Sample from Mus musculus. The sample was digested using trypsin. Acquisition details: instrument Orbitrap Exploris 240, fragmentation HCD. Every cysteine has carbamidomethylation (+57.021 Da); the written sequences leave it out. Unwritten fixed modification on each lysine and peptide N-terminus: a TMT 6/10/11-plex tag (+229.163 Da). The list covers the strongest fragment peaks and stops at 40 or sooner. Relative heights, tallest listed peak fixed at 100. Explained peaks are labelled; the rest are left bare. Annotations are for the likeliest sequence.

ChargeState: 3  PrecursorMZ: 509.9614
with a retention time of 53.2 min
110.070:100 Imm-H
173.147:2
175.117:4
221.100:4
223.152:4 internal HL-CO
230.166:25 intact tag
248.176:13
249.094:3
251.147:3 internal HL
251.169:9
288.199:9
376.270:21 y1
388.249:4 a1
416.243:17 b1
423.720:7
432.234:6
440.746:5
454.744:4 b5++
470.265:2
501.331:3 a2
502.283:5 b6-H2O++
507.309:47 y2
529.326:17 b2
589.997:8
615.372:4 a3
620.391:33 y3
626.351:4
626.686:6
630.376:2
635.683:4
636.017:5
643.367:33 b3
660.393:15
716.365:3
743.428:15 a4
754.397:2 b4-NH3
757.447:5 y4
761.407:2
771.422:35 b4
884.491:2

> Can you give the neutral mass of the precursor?
Computed: 1526.862 Da. Method: (m/z − 1.00728) × 3.

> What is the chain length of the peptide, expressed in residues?
The peptide has 8 residues.

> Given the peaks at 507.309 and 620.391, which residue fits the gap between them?
The difference is 113.082, which corresponds to leucine or isoleucine (L/I), residue mass 113.084.

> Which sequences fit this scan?
* WINQHLMK (99%)

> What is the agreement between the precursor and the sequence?
Since the calculated m/z is 509.9672, the error works out to -11.3 ppm.

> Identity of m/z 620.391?
The peak at m/z 620.391 comes from y3, that is, the last 3 residues (LMK), charge 1+.

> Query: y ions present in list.
y1, y2, y3 and y4.

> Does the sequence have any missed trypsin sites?
Missed cleavages: none.